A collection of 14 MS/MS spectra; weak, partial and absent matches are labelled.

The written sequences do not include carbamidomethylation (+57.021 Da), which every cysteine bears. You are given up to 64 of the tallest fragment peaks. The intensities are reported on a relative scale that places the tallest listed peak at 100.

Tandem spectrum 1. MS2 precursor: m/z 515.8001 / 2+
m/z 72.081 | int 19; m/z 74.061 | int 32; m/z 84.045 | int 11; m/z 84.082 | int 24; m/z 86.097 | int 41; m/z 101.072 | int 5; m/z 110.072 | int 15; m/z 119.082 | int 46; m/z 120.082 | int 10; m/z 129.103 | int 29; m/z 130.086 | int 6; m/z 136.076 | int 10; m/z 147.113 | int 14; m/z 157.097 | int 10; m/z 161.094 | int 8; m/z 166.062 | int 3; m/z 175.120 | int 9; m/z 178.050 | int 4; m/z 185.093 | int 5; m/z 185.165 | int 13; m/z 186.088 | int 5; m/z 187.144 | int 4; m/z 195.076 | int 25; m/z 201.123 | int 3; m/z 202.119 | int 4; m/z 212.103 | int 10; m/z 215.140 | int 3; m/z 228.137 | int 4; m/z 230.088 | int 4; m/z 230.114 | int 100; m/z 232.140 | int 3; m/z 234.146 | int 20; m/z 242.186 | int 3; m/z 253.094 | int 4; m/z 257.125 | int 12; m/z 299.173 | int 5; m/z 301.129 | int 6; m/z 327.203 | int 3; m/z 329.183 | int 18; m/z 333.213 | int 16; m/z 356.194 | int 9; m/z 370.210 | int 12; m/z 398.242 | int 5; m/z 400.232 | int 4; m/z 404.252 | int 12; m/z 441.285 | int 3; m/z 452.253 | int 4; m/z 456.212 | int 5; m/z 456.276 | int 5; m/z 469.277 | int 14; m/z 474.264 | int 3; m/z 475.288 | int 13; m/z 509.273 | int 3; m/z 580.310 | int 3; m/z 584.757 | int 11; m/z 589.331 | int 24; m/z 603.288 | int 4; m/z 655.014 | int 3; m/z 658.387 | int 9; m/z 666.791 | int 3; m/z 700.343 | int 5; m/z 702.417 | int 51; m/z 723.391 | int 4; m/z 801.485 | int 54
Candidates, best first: {"TQVLNAAVSK": "99%"}
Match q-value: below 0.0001 | Protein match: Eukaryotic translation initiation factor 3 subunit E (INT6, A0A2J8ET61)
Matched peaks: 72.081 = immonium V, 74.061 = a1, 84.045 = immonium Q-NH3, 84.082 = immonium K-NH3, 86.097 = immonium L/I, 101.072 = immonium Q, 129.103 = y1-H2O, 130.086 = y1-NH3, 147.113 = y1, 186.088 = internal NA, 202.119 = a2, 212.103 = b2-H2O, 228.137 = internal QV, 230.114 = b2, 234.146 = y2, 257.125 = internal NAA, 299.173 = internal LNA, 327.203 = internal VLN, 329.183 = b3, 333.213 = y3, 356.194 = internal NAAV, 370.210 = internal LNAA, 398.242 = internal VLNA, 404.252 = y4, 475.288 = y5, 589.331 = y6, 702.417 = y7, 801.485 = y8

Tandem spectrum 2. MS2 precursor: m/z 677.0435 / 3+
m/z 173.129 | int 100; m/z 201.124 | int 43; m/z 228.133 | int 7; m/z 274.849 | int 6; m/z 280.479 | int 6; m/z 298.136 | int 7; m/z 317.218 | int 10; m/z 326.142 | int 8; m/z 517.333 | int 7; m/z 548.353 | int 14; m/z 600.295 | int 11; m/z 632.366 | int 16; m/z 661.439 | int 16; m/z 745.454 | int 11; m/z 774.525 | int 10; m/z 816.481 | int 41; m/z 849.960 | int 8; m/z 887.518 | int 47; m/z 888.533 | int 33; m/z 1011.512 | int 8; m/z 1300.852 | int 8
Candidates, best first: {"TVGGGLDVTAGTIAALDSIVAK": "90%"}
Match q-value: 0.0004
Matched peaks: 173.129 = a2, 201.124 = b2, 228.133 = internal GGL, 317.218 = y3, 517.333 = y5, 600.295 = b7, 632.366 = y6, 745.454 = y7, 816.481 = y8, 887.518 = y9, 1011.512 = b12-H2O

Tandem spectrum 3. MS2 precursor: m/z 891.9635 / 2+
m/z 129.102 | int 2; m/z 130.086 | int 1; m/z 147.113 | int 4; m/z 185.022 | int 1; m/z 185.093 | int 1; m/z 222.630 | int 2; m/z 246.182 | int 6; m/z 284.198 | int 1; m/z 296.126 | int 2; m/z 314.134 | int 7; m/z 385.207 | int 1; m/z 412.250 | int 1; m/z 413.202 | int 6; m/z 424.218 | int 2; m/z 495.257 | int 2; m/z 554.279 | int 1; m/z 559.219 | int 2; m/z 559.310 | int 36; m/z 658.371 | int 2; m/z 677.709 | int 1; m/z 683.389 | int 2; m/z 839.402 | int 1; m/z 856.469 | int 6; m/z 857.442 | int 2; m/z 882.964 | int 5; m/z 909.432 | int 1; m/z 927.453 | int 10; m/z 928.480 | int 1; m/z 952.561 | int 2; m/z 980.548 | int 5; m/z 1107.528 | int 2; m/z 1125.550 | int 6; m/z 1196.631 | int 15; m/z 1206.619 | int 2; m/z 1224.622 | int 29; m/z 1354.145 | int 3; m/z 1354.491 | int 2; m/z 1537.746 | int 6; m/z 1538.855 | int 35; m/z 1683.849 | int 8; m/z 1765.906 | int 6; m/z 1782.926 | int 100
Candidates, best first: {"EDVRQEVAPTVPSEVK": "90%"}
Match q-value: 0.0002
Matched peaks: 129.102 = y1-H2O, 130.086 = y1-NH3, 147.113 = y1, 185.093 = internal PS, 246.182 = y2, 296.126 = internal PSE-H2O, 314.134 = internal PSE, 385.207 = internal TVPS, 413.202 = internal VPSE, 554.279 = b10-H2O^2, 559.310 = y5, 658.371 = y6, 856.469 = y8, 882.964 = prec-H2O^2, 909.432 = b8-H2O, 927.453 = b8, 1125.550 = b10, 1196.631 = a11, 1206.619 = b11-H2O, 1224.622 = b11, 1537.746 = b14, 1538.855 = y14, 1782.926 = prec

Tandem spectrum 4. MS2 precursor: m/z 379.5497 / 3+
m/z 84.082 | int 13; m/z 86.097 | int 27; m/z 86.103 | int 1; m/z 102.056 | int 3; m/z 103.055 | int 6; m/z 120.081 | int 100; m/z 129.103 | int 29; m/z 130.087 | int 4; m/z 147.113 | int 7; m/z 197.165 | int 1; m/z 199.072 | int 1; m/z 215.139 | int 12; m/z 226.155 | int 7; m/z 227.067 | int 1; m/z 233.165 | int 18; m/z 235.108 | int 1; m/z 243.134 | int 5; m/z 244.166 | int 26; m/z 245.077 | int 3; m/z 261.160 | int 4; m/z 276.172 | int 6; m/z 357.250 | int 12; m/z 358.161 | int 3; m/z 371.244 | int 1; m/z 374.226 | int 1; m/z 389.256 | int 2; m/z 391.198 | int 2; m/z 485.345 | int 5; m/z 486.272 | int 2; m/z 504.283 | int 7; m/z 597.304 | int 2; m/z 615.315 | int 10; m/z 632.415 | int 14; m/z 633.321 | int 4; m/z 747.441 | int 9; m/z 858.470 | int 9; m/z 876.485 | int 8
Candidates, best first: {"FLEDFKLPK": "99%"}
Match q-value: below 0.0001
Matched peaks: 84.082 = immonium K-NH3, 86.097 = immonium L/I, 102.056 = immonium E, 120.081 = immonium F, 129.103 = y1-H2O, 130.087 = y1-NH3, 147.113 = y1, 215.139 = internal LE-CO, 226.155 = y2-H2O, 227.067 = internal ED-H2O, 233.165 = a2, 243.134 = internal LE, 244.166 = y2, 245.077 = internal ED, 261.160 = b2, 276.172 = internal FK, 357.250 = y3, 358.161 = internal LED, 374.226 = y6^2, 389.256 = internal FKL, 391.198 = internal DFK, 485.345 = y4, 504.283 = internal DFKL, 632.415 = y5, 747.441 = y6, 858.470 = y7-H2O, 876.485 = y7

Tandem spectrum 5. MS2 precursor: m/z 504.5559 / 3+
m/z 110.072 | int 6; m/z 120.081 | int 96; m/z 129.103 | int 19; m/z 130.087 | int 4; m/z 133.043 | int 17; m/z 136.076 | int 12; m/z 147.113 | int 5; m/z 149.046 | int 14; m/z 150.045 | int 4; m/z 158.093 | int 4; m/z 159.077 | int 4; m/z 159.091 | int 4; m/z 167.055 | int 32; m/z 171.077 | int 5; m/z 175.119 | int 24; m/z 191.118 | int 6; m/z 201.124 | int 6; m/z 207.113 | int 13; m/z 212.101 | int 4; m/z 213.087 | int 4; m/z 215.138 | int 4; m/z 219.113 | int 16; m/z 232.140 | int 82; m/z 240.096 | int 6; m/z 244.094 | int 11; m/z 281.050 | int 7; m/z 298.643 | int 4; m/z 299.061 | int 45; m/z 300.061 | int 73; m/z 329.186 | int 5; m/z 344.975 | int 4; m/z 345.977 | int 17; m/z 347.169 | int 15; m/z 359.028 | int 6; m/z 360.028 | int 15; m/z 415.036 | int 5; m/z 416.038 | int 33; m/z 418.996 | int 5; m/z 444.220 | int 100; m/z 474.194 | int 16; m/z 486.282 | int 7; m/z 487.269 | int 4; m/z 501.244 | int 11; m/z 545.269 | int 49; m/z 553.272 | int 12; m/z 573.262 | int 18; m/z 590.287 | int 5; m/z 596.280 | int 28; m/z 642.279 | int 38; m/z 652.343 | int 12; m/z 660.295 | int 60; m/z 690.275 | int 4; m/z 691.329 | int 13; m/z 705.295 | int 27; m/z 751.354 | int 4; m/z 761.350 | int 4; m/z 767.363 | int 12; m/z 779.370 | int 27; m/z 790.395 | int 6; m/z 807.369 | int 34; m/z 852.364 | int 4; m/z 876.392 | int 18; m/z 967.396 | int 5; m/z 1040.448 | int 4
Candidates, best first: {"SDRDVSFCTPDGR": "99%"}
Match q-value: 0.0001
Matched peaks: 120.081 = immonium F, 133.043 = immonium C(cam), 158.093 = y1-NH3, 175.119 = y1, 213.087 = internal PD, 232.140 = y2, 347.169 = y3, 444.220 = y4, 474.194 = b4, 545.269 = y5, 573.262 = b5, 642.279 = b6-H2O, 660.295 = b6, 705.295 = y6, 779.370 = a7, 807.369 = b7, 852.364 = y7, 967.396 = b8

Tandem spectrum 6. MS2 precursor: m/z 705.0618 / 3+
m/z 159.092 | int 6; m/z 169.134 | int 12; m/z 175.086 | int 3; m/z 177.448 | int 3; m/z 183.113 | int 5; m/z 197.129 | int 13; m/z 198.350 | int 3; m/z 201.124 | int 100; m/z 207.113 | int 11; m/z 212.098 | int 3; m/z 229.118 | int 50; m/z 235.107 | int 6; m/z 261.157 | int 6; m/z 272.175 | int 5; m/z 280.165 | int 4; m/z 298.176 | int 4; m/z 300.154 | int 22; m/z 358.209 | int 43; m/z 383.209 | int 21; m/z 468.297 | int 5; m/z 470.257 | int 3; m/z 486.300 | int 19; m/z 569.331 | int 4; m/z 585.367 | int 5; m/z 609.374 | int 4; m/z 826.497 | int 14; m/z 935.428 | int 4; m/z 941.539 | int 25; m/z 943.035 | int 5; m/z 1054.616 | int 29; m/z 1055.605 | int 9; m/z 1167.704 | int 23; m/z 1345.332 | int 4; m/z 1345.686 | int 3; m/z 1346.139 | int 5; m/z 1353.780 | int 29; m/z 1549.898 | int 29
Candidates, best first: {"DLAYTPVWILDLQVKPGGK": "99%"}
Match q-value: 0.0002 | Protein match: Pirin (BJF96_g4914, A0A2J8F3X5)
Matched peaks: 159.092 = immonium W, 169.134 = internal PV-CO, 197.129 = internal PV, 201.124 = a2, 207.113 = internal AY-CO, 229.118 = b2, 235.107 = internal AY, 261.157 = y3, 280.165 = internal TPV-H2O, 298.176 = internal TPV, 300.154 = b3, 358.209 = y4, 383.209 = internal PVW, 470.257 = internal LDLQ, 486.300 = y5, 585.367 = y6, 609.374 = internal PVWIL, 941.539 = y9, 943.035 = y17^2, 1054.616 = y10, 1167.704 = y11, 1353.780 = y12, 1549.898 = y14

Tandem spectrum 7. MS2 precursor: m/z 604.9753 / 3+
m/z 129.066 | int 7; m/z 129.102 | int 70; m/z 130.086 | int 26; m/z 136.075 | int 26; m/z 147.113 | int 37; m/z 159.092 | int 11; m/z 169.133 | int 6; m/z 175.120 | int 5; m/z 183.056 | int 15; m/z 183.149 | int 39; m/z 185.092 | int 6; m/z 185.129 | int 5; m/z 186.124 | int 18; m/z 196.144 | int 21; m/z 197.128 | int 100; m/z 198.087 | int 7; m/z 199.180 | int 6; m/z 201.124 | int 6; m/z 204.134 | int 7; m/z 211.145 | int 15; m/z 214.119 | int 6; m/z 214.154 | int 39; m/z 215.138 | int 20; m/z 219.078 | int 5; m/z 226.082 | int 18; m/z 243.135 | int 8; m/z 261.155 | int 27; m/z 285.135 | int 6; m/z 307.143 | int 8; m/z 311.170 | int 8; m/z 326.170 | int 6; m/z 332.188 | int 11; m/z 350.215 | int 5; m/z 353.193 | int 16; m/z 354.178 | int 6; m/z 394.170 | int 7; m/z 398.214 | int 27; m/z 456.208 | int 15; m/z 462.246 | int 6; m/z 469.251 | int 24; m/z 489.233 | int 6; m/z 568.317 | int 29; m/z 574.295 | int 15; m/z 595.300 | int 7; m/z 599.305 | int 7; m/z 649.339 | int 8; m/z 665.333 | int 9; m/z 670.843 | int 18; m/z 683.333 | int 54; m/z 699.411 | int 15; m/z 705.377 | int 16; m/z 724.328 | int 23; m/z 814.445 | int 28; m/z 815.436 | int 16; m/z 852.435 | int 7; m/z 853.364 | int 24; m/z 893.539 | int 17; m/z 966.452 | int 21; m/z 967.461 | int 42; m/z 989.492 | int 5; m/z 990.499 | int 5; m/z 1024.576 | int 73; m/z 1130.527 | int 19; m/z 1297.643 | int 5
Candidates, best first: {"QDKTPLYDFHVAHGGK": "99%"}
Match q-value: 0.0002
Matched peaks: 129.102 = y1-H2O, 130.086 = y1-NH3, 136.075 = immonium Y, 147.113 = y1, 186.124 = y2-H2O, 204.134 = y2, 226.082 = b2-H2O, 261.155 = y3, 353.193 = y7^2, 354.178 = b3-H2O, 398.214 = y4, 456.208 = b4-NH3, 469.251 = y5, 489.233 = internal PLYD, 568.317 = y6, 599.305 = prec-NH3^3, 670.843 = y12^2, 705.377 = y7, 852.435 = y8, 967.461 = y9, 1130.527 = y10

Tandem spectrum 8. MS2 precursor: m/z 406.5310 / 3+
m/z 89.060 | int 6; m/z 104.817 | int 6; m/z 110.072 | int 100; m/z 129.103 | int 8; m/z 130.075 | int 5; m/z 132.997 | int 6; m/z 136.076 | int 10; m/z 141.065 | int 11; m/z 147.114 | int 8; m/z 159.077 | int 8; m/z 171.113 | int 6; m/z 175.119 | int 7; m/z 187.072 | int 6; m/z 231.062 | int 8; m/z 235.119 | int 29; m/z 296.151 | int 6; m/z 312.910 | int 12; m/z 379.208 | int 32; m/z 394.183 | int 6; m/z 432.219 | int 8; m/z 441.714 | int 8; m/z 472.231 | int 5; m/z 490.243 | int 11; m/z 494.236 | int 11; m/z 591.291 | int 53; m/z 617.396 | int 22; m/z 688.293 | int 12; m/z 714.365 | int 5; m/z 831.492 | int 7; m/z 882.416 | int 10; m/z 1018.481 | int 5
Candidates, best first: {"HPTPGHPDGFR": "99%"}
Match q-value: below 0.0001 | Protein match: SMP-30/Gluconolactonase/LRE-like region domain-containing protein (BJF96_g8907, A0A2J8BSL2)
Matched peaks: 110.072 = immonium H, 175.119 = y1, 235.119 = b2, 296.151 = y5^2, 379.208 = y3, 441.714 = y8^2, 472.231 = b5-H2O, 490.243 = b5, 494.236 = y4, 591.291 = y5, 882.416 = y8

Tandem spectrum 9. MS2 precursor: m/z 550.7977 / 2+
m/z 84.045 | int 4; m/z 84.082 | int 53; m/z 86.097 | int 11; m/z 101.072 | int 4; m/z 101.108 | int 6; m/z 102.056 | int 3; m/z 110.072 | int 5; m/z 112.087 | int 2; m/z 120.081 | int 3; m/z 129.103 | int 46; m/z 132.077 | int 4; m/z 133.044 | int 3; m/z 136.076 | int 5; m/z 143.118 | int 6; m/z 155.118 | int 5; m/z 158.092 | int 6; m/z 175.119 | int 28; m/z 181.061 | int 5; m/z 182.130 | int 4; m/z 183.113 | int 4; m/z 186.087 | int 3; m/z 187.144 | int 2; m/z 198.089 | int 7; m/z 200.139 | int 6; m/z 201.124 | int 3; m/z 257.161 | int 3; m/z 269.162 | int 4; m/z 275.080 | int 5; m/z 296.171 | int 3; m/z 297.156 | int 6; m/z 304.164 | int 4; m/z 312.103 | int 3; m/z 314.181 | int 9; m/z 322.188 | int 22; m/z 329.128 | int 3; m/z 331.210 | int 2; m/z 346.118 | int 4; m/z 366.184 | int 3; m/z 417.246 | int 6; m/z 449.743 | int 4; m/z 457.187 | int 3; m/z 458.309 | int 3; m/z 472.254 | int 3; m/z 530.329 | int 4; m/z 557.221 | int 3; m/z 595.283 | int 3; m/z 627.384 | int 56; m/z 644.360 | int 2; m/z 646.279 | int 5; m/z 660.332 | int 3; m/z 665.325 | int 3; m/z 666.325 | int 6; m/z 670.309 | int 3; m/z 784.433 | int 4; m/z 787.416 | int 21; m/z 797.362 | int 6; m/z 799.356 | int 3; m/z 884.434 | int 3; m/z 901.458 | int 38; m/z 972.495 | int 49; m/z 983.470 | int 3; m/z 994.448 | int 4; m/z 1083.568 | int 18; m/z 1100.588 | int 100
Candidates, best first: {"KANCPIIER": "99%"}
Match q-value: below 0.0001 | Protein match: Small ribosomal subunit protein uS7 domain-containing protein (BJF96_g4086, A0A2J8ECA0)
Matched peaks: 84.045 = immonium E-H2O, 84.082 = immonium K-NH3, 86.097 = immonium L/I, 101.108 = a1, 102.056 = immonium E, 112.087 = immonium R-NH3, 133.044 = immonium C(cam), 158.092 = y1-NH3, 175.119 = y1, 182.130 = b2-H2O, 183.113 = b2-NH3, 186.087 = internal AN, 200.139 = b2, 275.080 = internal NC, 296.171 = b3-H2O, 297.156 = b3-NH3, 304.164 = y2, 314.181 = b3, 346.118 = internal ANC, 417.246 = y3, 457.187 = b4-NH3, 530.329 = y4, 627.384 = y5, 787.416 = y6, 884.434 = y7-NH3, 901.458 = y7, 972.495 = y8, 1100.588 = prec

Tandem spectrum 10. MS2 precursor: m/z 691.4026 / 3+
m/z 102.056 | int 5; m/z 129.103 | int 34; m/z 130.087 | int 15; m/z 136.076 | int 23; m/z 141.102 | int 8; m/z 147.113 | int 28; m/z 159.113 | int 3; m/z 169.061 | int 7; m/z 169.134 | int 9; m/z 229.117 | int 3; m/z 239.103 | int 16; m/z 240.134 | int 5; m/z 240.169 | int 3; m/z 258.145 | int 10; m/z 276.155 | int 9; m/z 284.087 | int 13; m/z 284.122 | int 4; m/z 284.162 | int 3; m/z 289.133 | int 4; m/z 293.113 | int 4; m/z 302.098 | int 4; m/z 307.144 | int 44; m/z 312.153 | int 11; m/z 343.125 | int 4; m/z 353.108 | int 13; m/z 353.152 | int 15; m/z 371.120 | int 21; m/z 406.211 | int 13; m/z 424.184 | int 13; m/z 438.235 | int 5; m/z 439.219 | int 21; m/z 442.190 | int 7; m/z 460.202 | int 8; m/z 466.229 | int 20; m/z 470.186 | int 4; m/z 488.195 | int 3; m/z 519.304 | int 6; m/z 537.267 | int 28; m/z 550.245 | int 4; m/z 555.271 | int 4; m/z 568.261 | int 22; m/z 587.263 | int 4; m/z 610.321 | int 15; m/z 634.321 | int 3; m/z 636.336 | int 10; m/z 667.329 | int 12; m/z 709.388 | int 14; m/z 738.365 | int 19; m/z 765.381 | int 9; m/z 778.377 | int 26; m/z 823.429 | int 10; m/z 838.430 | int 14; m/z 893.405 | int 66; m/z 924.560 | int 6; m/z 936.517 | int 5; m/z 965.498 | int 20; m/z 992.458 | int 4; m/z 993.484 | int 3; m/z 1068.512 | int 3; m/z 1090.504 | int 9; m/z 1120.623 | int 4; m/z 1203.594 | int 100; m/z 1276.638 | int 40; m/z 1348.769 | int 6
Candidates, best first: {"KAQKPVSNVALLTDANFKK": "60%", "another sequence or form": "40%"}
Matched peaks: 129.103 = y1-H2O, 130.087 = y1-NH3, 147.113 = y1, 823.429 = y7, 936.517 = y8, 1120.623 = y10

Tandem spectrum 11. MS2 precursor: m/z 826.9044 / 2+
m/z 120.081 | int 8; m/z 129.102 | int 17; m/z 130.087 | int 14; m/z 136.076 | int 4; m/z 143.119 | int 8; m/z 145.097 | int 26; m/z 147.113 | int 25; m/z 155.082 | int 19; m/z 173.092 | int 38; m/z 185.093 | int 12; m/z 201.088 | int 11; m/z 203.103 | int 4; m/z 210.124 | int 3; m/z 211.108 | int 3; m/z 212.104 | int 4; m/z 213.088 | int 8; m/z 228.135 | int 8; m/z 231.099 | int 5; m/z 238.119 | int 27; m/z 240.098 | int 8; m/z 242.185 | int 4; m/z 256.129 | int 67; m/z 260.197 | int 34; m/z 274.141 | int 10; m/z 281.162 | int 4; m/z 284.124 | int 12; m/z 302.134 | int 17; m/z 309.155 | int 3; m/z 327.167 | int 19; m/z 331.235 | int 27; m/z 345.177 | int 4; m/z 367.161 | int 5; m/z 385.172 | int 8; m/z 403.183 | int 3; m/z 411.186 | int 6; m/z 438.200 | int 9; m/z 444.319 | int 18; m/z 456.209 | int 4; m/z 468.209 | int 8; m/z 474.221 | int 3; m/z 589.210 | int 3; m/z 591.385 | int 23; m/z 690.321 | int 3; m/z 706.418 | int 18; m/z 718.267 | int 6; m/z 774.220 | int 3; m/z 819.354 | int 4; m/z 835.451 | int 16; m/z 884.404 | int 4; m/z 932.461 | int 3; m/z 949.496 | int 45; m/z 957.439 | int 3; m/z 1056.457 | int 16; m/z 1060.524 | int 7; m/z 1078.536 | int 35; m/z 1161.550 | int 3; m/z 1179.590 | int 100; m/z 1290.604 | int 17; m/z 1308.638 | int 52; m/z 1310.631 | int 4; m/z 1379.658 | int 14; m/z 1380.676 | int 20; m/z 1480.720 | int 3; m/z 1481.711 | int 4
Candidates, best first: {"ATTAETENEDFLALK": "99%"}
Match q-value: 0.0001
Matched peaks: 120.081 = immonium F, 129.102 = y1-H2O, 130.087 = y1-NH3, 145.097 = a2, 147.113 = y1, 155.082 = b2-H2O, 173.092 = b2, 185.093 = internal TT-H2O, 201.088 = internal AE, 203.103 = internal TT, 213.088 = internal ET-H2O, 231.099 = internal ET, 242.185 = y2-H2O, 256.129 = b3-H2O, 260.197 = y2, 274.141 = b3, 284.124 = internal TAE-H2O, 302.134 = internal TAE, 327.167 = b4-H2O, 331.235 = y3, 345.177 = b4, 403.183 = internal TTAE, 444.319 = y4, 456.209 = b5-H2O, 474.221 = b5, 591.385 = y5, 706.418 = y6, 835.451 = y7, 949.496 = y8, 1060.524 = y9-H2O, 1078.536 = y9, 1179.590 = y10, 1308.638 = y11, 1379.658 = y12, 1480.720 = y13, 1481.711 = y13 iso1

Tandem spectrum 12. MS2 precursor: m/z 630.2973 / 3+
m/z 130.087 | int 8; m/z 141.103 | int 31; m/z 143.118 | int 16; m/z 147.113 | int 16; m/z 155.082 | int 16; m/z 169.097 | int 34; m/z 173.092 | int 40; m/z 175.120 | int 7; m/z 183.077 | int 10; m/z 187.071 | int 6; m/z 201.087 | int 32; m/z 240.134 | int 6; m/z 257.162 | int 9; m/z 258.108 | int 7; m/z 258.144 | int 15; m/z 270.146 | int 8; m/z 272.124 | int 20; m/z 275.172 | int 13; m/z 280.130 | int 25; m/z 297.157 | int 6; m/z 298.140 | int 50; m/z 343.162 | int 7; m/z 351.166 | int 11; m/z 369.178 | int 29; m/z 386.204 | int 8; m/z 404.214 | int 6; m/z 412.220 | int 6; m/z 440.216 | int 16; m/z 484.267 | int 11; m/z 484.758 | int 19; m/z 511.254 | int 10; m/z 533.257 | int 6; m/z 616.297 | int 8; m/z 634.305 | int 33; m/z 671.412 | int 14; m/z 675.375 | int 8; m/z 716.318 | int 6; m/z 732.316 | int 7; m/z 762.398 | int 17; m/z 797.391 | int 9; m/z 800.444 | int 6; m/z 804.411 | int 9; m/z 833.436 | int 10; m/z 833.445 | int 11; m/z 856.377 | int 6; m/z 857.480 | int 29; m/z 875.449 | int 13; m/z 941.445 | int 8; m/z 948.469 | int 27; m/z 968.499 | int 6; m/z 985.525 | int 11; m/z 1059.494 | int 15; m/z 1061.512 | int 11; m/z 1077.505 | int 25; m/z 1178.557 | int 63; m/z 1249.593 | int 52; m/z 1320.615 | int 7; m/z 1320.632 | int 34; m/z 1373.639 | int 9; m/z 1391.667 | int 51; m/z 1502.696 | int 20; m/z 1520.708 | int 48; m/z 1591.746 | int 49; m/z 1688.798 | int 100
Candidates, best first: {"EAPAEAAATEDAKTEEQK": "99%"}
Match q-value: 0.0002 | Protein match: Tetratricopeptide SHNi-TPR domain-containing protein (BJF96_g7130, A0A2J8BY16)
Matched peaks: 130.087 = y1-NH3, 141.103 = internal AP-CO, 147.113 = y1, 169.097 = internal AP, 173.092 = a2, 183.077 = b2-H2O, 187.071 = internal DA, 201.087 = b2, 240.134 = internal APA, 257.162 = y2-H2O, 258.108 = internal EQ, 258.144 = y2-NH3, 270.146 = a3, 272.124 = internal AEA, 275.172 = y2, 280.130 = b3-H2O, 298.140 = b3, 343.162 = internal AEAA, 351.166 = b4-H2O, 369.178 = b4, 386.204 = y3-H2O, 404.214 = y3, 440.216 = internal PAEAA, 511.254 = internal PAEAAA, 533.257 = y4, 616.297 = y5-H2O, 634.305 = y5, 762.398 = y6, 833.436 = y7, 948.469 = y8, 1059.494 = y9-H2O, 1077.505 = y9, 1178.557 = y10, 1249.593 = y11, 1320.632 = y12, 1391.667 = y13, 1502.696 = y14-H2O, 1520.708 = y14, 1591.746 = y15, 1688.798 = y16

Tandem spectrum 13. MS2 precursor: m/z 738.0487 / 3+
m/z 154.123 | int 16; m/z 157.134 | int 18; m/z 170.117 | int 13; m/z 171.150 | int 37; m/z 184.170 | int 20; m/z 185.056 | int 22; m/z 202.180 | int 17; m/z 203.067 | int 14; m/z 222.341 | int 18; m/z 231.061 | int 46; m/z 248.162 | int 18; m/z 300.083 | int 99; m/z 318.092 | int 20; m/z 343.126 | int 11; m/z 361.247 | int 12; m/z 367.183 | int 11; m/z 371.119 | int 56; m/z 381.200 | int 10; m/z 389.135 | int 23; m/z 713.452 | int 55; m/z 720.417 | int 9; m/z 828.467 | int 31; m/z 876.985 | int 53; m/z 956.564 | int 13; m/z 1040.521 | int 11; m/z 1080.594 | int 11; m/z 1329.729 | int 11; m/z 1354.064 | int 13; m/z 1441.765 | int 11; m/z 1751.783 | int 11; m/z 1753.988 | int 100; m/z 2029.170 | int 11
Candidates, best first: {"DDSAAPTIDELQKDPIAALTK": "99%"}
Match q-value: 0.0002
Matched peaks: 203.067 = a2, 231.061 = b2, 248.162 = y2, 300.083 = b3-H2O, 318.092 = b3, 361.247 = y3, 371.119 = b4-H2O, 389.135 = b4, 713.452 = y7, 828.467 = y8, 876.985 = y16^2, 956.564 = y9, 1441.765 = y13

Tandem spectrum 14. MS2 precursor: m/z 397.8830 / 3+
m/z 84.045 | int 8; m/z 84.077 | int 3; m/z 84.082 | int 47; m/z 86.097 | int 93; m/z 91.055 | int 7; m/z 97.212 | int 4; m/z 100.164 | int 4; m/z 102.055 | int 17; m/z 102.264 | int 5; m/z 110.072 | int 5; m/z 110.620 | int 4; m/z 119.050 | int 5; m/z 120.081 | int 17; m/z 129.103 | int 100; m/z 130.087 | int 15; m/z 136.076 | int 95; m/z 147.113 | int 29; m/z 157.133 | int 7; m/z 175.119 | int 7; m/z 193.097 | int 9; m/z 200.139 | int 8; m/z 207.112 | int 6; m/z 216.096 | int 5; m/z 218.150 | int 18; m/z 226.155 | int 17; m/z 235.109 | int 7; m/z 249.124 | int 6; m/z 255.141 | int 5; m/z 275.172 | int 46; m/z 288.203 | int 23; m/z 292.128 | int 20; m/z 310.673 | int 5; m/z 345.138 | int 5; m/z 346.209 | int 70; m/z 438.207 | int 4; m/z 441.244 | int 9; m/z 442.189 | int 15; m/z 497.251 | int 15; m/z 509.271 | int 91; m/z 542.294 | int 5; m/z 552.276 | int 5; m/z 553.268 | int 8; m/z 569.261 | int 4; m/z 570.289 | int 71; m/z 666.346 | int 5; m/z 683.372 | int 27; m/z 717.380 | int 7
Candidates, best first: {"KPTNELYAGAK": "99%"}
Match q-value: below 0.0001 | Protein match: CAP20 protein (BJF96_g4915, A0A2J8C426)
Matched peaks: 84.045 = immonium E-H2O, 84.082 = immonium K-NH3, 86.097 = immonium L/I, 102.055 = immonium E, 129.103 = y1-H2O, 130.087 = y1-NH3, 136.076 = immonium Y, 147.113 = y1, 200.139 = y2-H2O, 207.112 = internal YA-CO, 216.096 = internal TN, 218.150 = y2, 226.155 = b2, 235.109 = internal YA, 255.141 = y5^2, 275.172 = y3, 292.128 = internal YAG, 345.138 = internal TNE, 346.209 = y4, 441.244 = b4, 509.271 = y5, 542.294 = a5, 552.276 = b5-H2O, 570.289 = b5, 666.346 = b6-NH3, 683.372 = b6

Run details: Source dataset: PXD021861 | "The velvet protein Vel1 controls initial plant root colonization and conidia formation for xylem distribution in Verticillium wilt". Sampled organism(s): Verticillium dahliae JR2. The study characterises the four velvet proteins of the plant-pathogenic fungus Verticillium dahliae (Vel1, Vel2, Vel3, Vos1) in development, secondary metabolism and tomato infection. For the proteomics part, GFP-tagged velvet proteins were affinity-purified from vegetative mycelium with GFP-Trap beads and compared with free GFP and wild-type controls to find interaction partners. Digestion of the proteins employed trypsin. Analysis was carried out on Q Exactive HF. Fragment m/z values are singly charged equivalents where a charge could be assigned, and as recorded otherwise.